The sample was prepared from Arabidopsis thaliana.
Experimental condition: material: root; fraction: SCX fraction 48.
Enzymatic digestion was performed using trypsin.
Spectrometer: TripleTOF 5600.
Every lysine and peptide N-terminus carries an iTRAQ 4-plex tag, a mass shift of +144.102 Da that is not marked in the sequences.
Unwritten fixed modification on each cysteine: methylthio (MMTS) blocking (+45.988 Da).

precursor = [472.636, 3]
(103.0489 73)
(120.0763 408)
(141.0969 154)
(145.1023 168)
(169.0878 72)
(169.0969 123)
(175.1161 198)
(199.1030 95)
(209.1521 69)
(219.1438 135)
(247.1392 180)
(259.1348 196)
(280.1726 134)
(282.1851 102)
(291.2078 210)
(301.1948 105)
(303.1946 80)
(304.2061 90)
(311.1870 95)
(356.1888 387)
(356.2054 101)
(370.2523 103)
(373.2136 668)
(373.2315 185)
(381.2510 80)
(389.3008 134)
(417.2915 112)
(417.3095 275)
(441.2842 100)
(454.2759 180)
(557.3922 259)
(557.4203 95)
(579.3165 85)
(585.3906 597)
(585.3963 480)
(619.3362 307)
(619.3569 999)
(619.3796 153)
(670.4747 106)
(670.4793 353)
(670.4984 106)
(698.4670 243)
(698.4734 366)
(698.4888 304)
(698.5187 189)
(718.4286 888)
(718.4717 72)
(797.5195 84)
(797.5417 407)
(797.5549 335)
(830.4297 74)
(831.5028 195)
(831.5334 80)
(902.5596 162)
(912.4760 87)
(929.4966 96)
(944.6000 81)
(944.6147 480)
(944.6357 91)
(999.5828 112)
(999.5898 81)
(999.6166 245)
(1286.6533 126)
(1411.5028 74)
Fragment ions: 169.0969 is int. PA | 175.1161 is y1 | 356.1888 is y3-NH3 | 373.2136 is y3 | 381.2510 is int. PAIV | 417.3095 is b1 | 454.2759 is y4-H2O | 557.3922 is a3 | 585.3963 is b3 | 619.3569 is y5 | 698.4734 is b4 | 718.4286 is y6 | 797.5549 is b5 | 831.5028 is y7 | 902.5596 is y8 | 944.6147 is b6 | 999.5898 is y9
Putative IDs:
#1 KPAIVFVPTR	0.99
Modifications: only the fixed ones
Molecular formula: C62[13C]6H114N16[15N]2O14
Matched intensity: 46%
Bonds covered: 8 of 9
Residues the ladder does not order: P8-T9